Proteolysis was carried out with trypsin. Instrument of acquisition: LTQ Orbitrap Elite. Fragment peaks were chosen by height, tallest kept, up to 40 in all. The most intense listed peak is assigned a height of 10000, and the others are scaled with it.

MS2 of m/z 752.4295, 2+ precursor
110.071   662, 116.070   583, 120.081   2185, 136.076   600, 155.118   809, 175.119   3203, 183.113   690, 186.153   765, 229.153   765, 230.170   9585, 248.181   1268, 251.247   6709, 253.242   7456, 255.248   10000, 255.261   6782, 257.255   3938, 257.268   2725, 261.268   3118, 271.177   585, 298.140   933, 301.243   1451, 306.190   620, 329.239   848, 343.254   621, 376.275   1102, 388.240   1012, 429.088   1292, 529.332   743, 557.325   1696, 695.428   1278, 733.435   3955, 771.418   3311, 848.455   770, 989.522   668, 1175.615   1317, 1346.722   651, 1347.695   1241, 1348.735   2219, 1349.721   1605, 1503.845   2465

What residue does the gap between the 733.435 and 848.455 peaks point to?
Taking the difference yields 115.020, in agreement with aspartate (D), residue mass 115.027.

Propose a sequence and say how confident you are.
  [TMT6plex]-VNNVDFANIIR: 99%

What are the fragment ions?
120.081 imm. F, 175.119 y1+, 230.170 tag ion, 271.177 y2-NH3+, 301.243 a1+, 329.239 b1+, 529.332 a3+, 557.325 b3+, 733.435 y6+, 771.418 b5+, 848.455 y7+, 989.522 b7+, 1175.615 y10+, 1503.845 precursor+

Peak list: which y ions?
y1, y6, y7 and y10.